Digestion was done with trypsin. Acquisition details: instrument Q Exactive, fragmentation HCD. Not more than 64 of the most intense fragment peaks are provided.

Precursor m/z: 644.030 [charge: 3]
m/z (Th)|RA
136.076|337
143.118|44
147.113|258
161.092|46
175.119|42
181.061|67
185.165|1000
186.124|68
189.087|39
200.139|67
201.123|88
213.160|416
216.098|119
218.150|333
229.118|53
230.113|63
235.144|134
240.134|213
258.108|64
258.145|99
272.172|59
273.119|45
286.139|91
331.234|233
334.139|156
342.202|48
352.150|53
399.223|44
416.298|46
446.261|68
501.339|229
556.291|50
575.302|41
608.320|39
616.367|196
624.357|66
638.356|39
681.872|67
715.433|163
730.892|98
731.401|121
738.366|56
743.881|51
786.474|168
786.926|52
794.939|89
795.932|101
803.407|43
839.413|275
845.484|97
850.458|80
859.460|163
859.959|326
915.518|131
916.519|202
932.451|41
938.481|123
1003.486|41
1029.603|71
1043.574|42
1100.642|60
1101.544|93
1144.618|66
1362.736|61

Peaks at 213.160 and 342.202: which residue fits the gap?
The separation is 129.042, consistent with glutamate (E) at residue mass 129.043.

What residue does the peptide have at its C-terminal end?
K, that is, lysine.

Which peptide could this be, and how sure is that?
LVEKGKMTQEAVDGILAK, 99%

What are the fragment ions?
y1+ at 147.113, a2+ at 185.165, int. KG at 186.124, y2-H2O+ at 200.139, y2-NH3+ at 201.123, b2+ at 213.160, y2+ at 218.150, int. VE at 229.118, int. TQ at 230.113, int. EK-H2O at 240.134, int. QE at 258.108, int. EK at 258.145, int. AVD at 286.139, y3+ at 331.234, b3+ at 342.202, int. DGIL at 399.223, y5+ at 501.339, b11++ at 608.320, y6+ at 616.367, precursor-NH3+++ at 638.356, y7+ at 715.433, y14++ at 730.892, b14++ at 743.881, y8+ at 786.474, y15++ at 794.939, y16-H2O++ at 850.458, y16++ at 859.460, y16++ isotope at 859.959, y9+ at 915.518, y10+ at 1043.574

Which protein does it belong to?
3-hydroxybutyryl-CoA dehydrogenase (hbd, A0AAQ2UA55), residues 51 to 68; number of other genes with the same peptide: 1.